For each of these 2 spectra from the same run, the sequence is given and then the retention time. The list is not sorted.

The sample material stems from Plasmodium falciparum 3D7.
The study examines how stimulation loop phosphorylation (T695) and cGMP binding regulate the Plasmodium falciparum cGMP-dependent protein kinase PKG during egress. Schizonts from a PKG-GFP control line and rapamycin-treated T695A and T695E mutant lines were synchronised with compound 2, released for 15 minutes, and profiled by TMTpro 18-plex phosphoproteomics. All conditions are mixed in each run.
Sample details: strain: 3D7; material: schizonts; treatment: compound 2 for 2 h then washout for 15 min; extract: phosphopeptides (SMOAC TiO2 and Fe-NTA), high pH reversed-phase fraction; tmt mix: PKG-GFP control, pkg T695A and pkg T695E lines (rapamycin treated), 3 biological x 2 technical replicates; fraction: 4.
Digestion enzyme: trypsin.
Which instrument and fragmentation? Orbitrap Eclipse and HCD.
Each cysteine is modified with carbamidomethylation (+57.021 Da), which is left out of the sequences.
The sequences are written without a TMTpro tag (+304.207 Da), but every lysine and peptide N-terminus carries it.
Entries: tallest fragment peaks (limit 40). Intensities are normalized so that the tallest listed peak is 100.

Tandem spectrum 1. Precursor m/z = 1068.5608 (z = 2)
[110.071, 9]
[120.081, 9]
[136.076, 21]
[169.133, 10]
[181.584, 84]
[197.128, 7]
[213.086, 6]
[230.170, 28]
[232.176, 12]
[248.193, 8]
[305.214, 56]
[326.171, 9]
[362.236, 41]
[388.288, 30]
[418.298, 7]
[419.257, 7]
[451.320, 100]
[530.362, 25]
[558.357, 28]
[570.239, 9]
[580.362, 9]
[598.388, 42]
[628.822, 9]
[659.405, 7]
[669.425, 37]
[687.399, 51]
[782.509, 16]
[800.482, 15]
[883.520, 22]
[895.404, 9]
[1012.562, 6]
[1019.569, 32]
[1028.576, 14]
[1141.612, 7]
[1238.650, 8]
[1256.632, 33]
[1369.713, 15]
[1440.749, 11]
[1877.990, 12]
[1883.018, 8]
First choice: GPVELT(+79.97)EEDIAFK (confident)
Identified fragments: F immonium 120.081, PV-CO internal 169.133, PV internal 197.128, whole tag 305.214, PVE internal 326.171, b(1) 362.236, y(1) 451.320, a(3) 530.362, b(3) 558.357, y(2) 598.388, a(4) 659.405, y(3) 669.425, b(4) 687.399, y(4) 782.509, b(5) 800.482, b(6)-H3PO4 883.520, b(7)-H3PO4 1012.562, prec-H3PO4²⁺ 1019.569, b(8)-H3PO4 1141.612, y(8)-H3PO4 1238.650, b(9)-H3PO4 1256.632, b(10)-H3PO4 1369.713, b(11)-H3PO4 1440.749
Retention time: 114.6 min

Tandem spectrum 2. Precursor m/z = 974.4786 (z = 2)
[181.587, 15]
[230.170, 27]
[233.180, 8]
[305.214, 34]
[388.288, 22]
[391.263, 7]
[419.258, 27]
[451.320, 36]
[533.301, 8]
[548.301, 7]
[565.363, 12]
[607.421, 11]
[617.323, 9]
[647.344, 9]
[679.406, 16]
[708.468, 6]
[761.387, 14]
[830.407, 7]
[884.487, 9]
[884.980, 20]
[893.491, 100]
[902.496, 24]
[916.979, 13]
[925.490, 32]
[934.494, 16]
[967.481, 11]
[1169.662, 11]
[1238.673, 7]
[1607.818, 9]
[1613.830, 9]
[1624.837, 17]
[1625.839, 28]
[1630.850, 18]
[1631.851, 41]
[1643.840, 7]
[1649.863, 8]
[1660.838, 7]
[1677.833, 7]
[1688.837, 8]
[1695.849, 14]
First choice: NNNNS(+79.97)NNINNK (confident)
Identified fragments: whole tag 305.214, a(1) 391.263, b(1) 419.258, y(1) 451.320, b(2) 533.301, y(2) 565.363, b(3) 647.344, y(3) 679.406, b(4) 761.387, b(5)-H3PO4 830.407, prec-H3PO4²⁺ 925.490
Retention time: 31.6 min